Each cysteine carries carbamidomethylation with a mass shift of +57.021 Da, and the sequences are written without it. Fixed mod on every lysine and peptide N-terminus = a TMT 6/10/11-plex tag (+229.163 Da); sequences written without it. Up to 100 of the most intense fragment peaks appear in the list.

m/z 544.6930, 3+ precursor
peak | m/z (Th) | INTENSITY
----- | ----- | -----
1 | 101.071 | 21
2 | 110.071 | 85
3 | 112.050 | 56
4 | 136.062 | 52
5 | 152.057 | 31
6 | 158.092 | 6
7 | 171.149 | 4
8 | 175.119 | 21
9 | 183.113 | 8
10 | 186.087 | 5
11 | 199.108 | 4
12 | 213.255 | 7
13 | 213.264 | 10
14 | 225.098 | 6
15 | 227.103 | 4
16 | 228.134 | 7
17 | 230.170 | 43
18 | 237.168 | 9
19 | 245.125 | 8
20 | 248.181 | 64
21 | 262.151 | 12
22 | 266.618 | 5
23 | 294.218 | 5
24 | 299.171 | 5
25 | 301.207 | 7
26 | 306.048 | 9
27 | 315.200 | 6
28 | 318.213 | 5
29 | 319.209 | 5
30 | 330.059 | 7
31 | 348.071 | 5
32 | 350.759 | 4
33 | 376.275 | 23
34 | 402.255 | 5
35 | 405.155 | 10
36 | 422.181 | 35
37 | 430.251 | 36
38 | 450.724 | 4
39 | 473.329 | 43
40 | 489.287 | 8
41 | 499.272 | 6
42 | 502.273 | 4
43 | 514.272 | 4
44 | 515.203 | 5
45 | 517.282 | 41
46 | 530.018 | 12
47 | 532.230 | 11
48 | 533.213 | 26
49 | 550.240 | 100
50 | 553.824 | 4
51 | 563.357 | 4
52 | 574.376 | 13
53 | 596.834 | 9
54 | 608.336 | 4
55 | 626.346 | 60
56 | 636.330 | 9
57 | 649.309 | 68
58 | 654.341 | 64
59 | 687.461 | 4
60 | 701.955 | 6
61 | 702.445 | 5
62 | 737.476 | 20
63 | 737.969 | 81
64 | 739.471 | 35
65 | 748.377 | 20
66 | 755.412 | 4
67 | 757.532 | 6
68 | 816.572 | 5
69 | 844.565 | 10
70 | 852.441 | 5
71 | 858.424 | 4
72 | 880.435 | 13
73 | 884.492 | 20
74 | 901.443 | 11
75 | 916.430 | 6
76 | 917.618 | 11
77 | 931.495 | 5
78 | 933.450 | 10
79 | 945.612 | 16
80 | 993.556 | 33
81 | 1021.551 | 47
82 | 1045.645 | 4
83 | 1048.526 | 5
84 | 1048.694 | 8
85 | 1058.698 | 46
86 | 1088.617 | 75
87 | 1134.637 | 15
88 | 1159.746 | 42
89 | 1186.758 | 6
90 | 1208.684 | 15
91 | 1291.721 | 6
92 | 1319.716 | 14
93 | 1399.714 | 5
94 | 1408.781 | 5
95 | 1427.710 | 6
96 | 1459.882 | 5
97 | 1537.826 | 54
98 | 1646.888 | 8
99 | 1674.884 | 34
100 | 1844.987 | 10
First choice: KLGSTLTPK - 90%
Share of listed intensity explained: 15%; Source protein: Transforming acidic coiled-coil-containing protein 1 (TACC1, O75410); Residues: 344-352; Measured neutral mass: 1631.057 Da; Order taken from the database: none
Fragment annotation: tag ion 230.170, y2^2 237.168, b1^2 294.218, b2^2 350.759, y1 376.275, y2 473.329, y3 574.376, y4 687.461, b3 757.532, a4 816.572, b4 844.565, a5 917.618, b5 945.612, y8 1045.645, b6 1058.698, b7 1159.746

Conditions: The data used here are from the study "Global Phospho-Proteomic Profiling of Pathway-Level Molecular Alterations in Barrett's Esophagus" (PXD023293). Species of origin: Homo sapiens. Proteins were digested with trypsin. The instrument was Q Exactive HF-X. Fragments with a clear isotope pattern were recalculated as singly charged ions.